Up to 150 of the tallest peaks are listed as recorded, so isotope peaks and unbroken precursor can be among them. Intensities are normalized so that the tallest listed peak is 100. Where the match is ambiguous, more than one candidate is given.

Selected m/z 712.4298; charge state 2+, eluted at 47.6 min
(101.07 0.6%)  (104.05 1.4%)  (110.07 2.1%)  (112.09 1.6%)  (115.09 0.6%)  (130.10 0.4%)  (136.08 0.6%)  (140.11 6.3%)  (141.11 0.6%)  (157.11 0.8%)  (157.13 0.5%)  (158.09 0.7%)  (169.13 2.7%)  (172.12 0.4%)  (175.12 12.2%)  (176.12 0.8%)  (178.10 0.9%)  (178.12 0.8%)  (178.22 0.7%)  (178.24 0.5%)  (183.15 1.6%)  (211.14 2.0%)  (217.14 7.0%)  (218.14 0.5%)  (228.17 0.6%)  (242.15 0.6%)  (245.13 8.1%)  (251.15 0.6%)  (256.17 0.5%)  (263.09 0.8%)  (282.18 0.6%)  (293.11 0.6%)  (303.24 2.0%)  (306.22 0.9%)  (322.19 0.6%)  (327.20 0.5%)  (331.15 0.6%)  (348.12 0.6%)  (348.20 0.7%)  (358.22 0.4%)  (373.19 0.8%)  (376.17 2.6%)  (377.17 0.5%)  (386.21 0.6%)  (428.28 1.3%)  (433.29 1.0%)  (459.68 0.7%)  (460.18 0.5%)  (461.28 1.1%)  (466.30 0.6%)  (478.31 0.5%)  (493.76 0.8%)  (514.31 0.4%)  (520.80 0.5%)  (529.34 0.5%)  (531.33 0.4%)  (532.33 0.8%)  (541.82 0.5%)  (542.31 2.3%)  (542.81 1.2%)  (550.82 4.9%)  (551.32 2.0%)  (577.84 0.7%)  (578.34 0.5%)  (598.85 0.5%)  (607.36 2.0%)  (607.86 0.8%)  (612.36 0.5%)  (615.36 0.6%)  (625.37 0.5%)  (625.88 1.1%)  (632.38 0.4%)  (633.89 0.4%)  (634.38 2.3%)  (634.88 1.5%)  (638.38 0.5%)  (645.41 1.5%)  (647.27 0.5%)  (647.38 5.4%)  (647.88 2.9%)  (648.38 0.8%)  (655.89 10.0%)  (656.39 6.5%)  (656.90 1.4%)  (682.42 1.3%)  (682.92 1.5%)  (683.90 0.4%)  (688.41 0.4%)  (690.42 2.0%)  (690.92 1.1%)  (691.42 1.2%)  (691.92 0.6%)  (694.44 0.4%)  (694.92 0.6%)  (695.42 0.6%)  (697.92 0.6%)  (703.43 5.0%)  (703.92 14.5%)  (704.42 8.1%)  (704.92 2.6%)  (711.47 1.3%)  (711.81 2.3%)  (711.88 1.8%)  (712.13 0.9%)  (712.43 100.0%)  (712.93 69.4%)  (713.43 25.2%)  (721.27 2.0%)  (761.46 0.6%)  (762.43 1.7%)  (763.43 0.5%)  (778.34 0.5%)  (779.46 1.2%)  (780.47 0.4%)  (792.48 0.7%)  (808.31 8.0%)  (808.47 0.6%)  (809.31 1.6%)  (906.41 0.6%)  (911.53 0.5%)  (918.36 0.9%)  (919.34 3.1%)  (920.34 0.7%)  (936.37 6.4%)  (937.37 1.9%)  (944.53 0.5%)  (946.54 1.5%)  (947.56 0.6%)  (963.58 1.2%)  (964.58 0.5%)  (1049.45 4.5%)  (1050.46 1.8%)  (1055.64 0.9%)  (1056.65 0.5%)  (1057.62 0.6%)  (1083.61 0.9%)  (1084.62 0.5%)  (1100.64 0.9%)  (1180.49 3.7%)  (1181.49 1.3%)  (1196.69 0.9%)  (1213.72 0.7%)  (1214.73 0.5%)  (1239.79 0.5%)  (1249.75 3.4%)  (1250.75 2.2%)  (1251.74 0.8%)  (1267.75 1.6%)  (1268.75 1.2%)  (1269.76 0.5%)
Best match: IPLHK[Propionyl]FTSIRR
Match confidence: very likely
Next best: none in contention
Error: -0.6 ppm
Bond coverage: 8 of 10
Protein's organism: Homo sapiens
Observed mass: 1422.845 Da
Order taken from the database: S8-R10
Marked peaks: 110.07 imm. H | 112.09 imm. R-NH3 | 157.11 y1-H2O | 158.09 y1-NH3 | 175.12 y1 | 176.12 y1 iso1 | 183.15 a2 | 211.14 b2 | 251.15 internal LH | 306.22 b3-H2O | 322.19 internal HK[Propionyl] | 348.20 internal PLH | 433.29 a4 | 461.28 b4 | 514.31 y4-NH3 | 531.33 y4 | 532.33 internal PLHK[Propionyl] | 541.82 y8-H2O 2+ | 542.31 y8-NH3 2+ | 542.81 y8-NH3 2+ iso1 | 550.82 y8 2+ | 551.32 y8 2+ iso1 | 598.85 y9-NH3 2+ | 607.36 y9 2+ | 607.86 y9 2+ iso1 | 615.36 y5-NH3 | 625.37 b10 2+ | 632.38 y5 | 645.41 b5 | 647.38 y10-NH3 2+ | 647.88 y10-NH3 2+ iso1 | 648.38 y10-NH3 2+ iso2 | 655.89 y10 2+ | 656.39 y10 2+ iso1 | 656.90 y10 2+ iso2 | 703.43 prec-H2O 2+ | 703.92 prec-NH3 2+ | 704.42 prec-NH3 2+ iso1 | 704.92 prec-NH3 2+ iso2 | 712.43 prec 2+ | 712.93 prec 2+ iso1 | 713.43 prec 2+ iso2 | 762.43 y6-NH3 | 763.43 y6-NH3 iso1 | 779.46 y6 | 792.48 b6 | 946.54 y7-NH3 | 963.58 y7 | 964.58 y7 iso1 | 1083.61 y8-NH3 | 1084.62 y8-NH3 iso1 | 1100.64 y8 | 1196.69 y9-NH3 | 1213.72 y9 | 1214.73 y9 iso1 | 1249.75 b10 | 1250.75 b10 iso1

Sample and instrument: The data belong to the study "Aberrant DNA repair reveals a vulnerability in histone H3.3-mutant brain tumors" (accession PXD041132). Sample origin: Homo sapiens. Conditions of this sample: strain: U2OS; material: cells (histone gel bands from total extract). Proteolytic enzyme: trypsin. Recorded with HCD fragmentation (instrument: Q Exactive HF).